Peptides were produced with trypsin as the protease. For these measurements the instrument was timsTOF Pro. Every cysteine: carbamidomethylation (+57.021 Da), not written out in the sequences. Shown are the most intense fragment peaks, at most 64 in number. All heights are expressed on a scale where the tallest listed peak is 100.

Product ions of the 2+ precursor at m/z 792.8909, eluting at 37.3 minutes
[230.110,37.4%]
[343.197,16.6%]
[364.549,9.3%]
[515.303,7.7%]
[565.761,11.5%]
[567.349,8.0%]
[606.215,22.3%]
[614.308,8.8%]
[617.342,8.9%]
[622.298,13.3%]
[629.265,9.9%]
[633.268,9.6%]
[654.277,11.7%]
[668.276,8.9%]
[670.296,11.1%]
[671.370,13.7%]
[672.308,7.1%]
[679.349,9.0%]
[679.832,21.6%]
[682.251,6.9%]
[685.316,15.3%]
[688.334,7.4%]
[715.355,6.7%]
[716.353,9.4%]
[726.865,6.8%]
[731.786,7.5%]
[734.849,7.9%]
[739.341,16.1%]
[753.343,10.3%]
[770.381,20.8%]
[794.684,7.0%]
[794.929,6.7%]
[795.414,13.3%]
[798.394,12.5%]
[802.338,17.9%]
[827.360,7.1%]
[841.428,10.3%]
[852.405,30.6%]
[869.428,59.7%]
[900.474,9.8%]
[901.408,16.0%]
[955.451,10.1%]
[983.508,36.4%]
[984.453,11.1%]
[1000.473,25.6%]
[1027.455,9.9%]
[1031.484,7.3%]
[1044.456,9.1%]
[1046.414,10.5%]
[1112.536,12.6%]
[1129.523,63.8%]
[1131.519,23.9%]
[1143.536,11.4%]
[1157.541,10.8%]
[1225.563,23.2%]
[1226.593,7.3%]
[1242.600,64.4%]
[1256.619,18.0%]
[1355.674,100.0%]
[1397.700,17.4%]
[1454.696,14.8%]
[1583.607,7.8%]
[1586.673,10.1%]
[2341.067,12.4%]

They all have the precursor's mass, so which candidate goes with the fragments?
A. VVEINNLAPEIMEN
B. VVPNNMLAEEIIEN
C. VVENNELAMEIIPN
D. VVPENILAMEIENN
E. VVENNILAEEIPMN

Option C. Matched b and y ions stand at 0 for A, 0 for B, 11 for C, 0 for D and 0 for E.

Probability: 99%
Fragment assignments: y2 +PN at 230.110, y3 +I at 343.197, y6 +MEI at 716.353, y8 +LA at 900.474, b6 at 685.316, b7 +L at 798.394, b8 +A at 869.428, b9 +M at 1000.473, b10 +E at 1129.523, b11 +I at 1242.600, b12 +I at 1355.674, y7-NH3 at 770.381, b6-NH3 at 668.276, b8-NH3 at 852.405, b11-NH3 at 1225.563